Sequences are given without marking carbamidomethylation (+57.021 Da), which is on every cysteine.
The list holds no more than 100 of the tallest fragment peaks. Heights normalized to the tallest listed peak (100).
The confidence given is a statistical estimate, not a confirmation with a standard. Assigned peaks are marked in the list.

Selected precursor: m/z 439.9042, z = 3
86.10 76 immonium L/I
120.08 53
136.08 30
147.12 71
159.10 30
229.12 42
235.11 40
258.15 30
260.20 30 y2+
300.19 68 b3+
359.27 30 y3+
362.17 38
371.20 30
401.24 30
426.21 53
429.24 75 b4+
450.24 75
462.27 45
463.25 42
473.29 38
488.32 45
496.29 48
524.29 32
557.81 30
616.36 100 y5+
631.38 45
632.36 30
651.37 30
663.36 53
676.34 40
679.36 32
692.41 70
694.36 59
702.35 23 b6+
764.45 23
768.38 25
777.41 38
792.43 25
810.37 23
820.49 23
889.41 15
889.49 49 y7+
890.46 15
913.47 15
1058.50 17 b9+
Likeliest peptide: SVIEICQEVIK
P(correct): 0.95
Could also be: -
Precursor mass error: -7.7 ppm
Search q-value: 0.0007
Protein match: POZ-, AT hook-, and zinc finger-containing protein 1 (PATZ1, Q9HBE1)
Position in protein: 147-157
Species: Homo sapiens
Observed mass: 1316.691 Da

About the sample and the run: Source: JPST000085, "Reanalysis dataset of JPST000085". Taxon: Homo sapiens. Sample conditions: strain: 585A1 induced pluripotent stem cell line; material: cells. The sample was digested using trypsin. Mass spectrometer used: TripleTOF 5600.